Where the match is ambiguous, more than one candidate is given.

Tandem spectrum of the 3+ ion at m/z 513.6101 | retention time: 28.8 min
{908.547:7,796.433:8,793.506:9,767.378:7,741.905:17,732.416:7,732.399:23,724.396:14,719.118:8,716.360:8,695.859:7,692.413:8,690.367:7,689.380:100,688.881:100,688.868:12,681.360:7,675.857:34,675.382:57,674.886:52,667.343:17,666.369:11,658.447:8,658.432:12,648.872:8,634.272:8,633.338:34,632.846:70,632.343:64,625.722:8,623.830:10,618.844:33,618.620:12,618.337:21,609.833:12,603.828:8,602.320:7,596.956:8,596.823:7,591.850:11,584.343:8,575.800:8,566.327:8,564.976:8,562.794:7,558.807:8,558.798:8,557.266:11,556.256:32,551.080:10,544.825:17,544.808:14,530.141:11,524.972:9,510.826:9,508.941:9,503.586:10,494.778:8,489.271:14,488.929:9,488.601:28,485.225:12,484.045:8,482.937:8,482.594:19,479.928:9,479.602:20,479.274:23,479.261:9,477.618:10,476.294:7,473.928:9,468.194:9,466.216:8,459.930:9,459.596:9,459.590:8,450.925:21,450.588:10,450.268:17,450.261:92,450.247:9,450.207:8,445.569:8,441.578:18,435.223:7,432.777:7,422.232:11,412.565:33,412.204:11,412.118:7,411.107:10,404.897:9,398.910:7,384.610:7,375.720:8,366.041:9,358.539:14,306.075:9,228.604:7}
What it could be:
* (-17.03)-QMNKAYKRLFLSG (very strong, 99%)
Mods: cyclisation to pyroglutamate on the N-terminus
Mass error: +0.6 ppm
Backbone bonds with an ion: 9 of 12
Protein match: Mitochondrial 2-oxoglutarate/malate carrier protein (Slc25a11, Q9CR62)
Protein positions: 302-314
Organism: Mus musculus
Measured neutral mass: 1537.808 Da
Residues the ladder does not order: Q1-M2, Y6-K7, R8-L9
Fragment ions: 468.194 b_4-17; 485.225 b_4; 556.256 b_5; 558.807 b_9^2+; 591.850 y_10^2+; 623.830 b_10-17^2+; 632.343 b_10^2+; 632.846 b_10^2+ 13C; 648.872 y_11^2+; 675.382 y_6-17; 688.881 b_11^2+; 689.380 b_11^2+ 13C; 692.413 y_6; 732.399 b_12^2+

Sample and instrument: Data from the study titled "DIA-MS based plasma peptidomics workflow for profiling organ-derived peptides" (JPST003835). The sample was obtained from Mus musculus. The sample: material: liver; extract: endogenous peptide extract. Was there a digestion step? No, the peptides were measured without protease treatment. The experiment used timsTOF HT as its mass spectrometer.